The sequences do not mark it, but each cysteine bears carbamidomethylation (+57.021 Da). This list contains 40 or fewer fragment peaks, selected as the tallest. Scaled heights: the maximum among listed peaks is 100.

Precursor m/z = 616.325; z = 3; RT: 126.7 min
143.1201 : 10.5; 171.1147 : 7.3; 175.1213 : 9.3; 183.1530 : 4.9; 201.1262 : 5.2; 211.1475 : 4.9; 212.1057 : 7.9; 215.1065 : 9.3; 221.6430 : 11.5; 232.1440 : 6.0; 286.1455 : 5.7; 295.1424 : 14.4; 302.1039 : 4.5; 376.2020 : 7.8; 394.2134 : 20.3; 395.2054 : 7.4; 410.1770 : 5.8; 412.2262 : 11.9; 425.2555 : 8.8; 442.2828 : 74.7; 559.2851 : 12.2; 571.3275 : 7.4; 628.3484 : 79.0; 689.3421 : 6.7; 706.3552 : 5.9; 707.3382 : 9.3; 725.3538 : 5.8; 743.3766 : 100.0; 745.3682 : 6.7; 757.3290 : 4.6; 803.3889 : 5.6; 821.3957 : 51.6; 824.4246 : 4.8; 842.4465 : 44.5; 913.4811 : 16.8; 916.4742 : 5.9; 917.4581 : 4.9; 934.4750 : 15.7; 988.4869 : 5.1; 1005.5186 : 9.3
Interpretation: NPTVFFDIAVDGEPLGR
How sure: almost certain, 99%
Elemental formula: C84H127N21O26 | Theoretical neutral mass: 1845.9261 Da | Explained intensity: 94% | Bond coverage: 13 of 16 | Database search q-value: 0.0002 | From protein: Peptidyl-prolyl cis-trans isomerase A (PPIA, P62937) | Location: 3-19 | Precursor neutral mass: 1845.953 Da | Residues whose order the peaks leave open: N1-P2, T3-V4, P14-L15
Assignments: 743.3766 y7+, 628.3484 y6+, 442.2828 y4+, 821.3957 b7+, 842.4465 y8+, 394.2134 b4-H2O+, 913.4811 y9+, 934.4750 b8+, 295.1424 b3-H2O+, 559.2851 b5+, 412.2262 b4+, 221.6430 y4++, 143.1201 internal AV-CO, 1005.5186 b9+, 175.1213 y1+, 215.1065 internal VD, 425.2555 y4-NH3+, 212.1057 b2+, 571.3275 y5+, 171.1147 internal AV, 689.3421 b6-NH3+, 232.1440 y2+, 916.4742 b8-H2O+, 706.3552 b6+, 410.1770 internal FFD, 725.3538 y7-H2O+, 286.1455 internal AVD, 803.3889 b7-H2O+, 201.1262 internal TV, 988.4869 b9-NH3+, 917.4581 b8-NH3+, 183.1530 internal PL-CO, 211.1475 internal PL, 824.4246 y8-H2O+, 302.1039 internal DGE

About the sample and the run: The sample analysed here came from Homo sapiens. The sample: strain: HK-2; material: cells; treatment: sodium oxalate. Peptides were produced with trypsin as the protease. Acquisition: HCD on Q Exactive.